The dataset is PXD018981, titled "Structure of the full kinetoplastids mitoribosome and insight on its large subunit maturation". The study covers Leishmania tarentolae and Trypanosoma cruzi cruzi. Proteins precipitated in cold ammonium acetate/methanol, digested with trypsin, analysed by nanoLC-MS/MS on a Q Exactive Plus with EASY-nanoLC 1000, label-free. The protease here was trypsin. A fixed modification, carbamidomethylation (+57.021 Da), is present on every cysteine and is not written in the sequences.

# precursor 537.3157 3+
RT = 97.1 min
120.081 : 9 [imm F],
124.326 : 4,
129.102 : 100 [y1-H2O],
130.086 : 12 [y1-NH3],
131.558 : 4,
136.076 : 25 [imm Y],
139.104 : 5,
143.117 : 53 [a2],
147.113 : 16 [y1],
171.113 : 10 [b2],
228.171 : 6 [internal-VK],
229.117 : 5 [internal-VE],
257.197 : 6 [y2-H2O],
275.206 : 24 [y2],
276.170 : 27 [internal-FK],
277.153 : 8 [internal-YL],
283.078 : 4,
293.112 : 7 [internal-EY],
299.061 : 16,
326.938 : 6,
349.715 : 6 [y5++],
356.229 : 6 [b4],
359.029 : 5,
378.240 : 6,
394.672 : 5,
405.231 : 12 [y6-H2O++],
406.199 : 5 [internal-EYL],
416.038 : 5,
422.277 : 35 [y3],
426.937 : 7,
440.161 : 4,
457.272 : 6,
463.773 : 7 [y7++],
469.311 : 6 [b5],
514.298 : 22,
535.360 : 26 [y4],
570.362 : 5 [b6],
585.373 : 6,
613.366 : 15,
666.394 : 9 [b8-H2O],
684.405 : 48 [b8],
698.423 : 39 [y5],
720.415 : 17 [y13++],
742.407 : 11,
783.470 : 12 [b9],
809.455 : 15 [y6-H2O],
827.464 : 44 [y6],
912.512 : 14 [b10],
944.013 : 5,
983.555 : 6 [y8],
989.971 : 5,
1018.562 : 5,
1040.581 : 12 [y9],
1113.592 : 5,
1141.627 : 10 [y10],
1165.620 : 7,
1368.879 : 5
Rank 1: AVKGLTGGVEYLFKK 99%
Molecular formula: C76H124N18O20 | Precursor error: +0.8 ppm | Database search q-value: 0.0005 | Residues the ladder does not order: A1-V2, K3-G4